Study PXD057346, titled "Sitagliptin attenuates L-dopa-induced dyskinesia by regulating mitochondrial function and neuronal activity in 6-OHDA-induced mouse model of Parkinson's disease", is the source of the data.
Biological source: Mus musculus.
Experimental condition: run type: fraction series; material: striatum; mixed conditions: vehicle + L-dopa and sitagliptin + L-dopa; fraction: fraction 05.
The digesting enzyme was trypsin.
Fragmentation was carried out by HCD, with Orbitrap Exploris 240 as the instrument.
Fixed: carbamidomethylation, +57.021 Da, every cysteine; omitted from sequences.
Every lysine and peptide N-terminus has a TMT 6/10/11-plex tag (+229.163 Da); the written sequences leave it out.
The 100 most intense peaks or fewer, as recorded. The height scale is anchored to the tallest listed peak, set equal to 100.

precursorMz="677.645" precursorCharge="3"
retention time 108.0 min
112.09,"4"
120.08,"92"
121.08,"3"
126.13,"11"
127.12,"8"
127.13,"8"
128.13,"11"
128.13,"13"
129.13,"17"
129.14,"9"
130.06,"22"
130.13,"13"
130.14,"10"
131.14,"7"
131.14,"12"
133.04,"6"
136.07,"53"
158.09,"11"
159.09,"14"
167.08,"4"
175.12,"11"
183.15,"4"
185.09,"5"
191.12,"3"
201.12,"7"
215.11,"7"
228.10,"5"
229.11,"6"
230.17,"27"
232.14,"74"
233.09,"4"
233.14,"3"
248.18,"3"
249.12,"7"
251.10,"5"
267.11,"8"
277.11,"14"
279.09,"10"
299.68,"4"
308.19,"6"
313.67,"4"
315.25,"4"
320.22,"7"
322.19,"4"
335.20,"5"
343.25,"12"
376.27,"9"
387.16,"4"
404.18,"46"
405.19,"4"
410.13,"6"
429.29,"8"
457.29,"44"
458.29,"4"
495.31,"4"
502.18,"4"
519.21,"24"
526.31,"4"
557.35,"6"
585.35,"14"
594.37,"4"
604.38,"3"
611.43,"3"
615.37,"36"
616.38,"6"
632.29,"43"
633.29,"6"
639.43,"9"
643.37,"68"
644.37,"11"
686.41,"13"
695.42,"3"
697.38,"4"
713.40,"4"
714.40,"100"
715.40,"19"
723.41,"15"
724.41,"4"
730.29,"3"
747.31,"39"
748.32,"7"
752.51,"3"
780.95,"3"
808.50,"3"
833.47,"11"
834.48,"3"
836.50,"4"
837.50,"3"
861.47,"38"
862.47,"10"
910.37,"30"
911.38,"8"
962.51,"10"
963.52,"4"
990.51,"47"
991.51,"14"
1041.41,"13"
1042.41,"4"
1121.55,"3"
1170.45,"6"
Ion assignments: 714.40 b4, 120.08 Imm-F, 232.14 y2, 643.37 b3, 136.07 Imm-Y, 990.51 b6, 404.18 y4, 457.29 b2, 632.29 y6, 747.31 y7, 861.47 b5, 615.37 a3, 910.37 y8, 230.17 whole tag, 519.21 y5, 715.40 b4 isotope, 129.13 reporter, 991.51 b6 isotope, 159.09 Imm-W, 277.11 int(FE), 1041.41 y9, 128.13 reporter, 686.41 a4, 130.13 reporter, 343.25 b1, 131.14 reporter, 833.47 a5, 175.12 y1, 644.37 b3 isotope, 126.13 reporter, 128.13 reporter, 158.09 y1-NH3, 962.51 a6, 862.47 b5 isotope, 279.09 int(YD), 130.14 reporter, 129.14 reporter, 127.13 reporter, 429.29 a2, 127.12 reporter, 911.38 y8 isotope, 215.11 y2-NH3, 249.12 int(FE-CO), 201.12 int(DL-CO), 131.14 reporter, 748.32 y7 isotope, 410.13 int(MYD), 229.11 int(DL), 616.38 a3 isotope, 633.29 y6 isotope, 1170.45 y10, 251.10 y5-H2O++, 502.18 y5-NH3, 1042.41 y9 isotope, 405.19 int(WAF), 458.29 b2 isotope, 315.25 a1, 112.09 Imm-R-NH3, 697.38 b4-NH3, 963.52 a6 isotope, 387.16 y4-NH3, 121.08 Imm-F isotope, 233.14 y2 isotope, 1121.55 b7, 730.29 y7-NH3, 834.48 a5 isotope
Peptide: LNWAFEMYDLDGDGR, probability 0.99
Modifications: only the fixed ones; Chemical formula: C88[13C]4H132N21[15N]O28S; Matched intensity: 86%; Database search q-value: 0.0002; Protein: Hippocalcin-like protein 4 (Hpcal4, Q8BGZ1); Protein positions: 101-115; Measured neutral mass: 2029.913 Da; Order taken from the database: G12-D13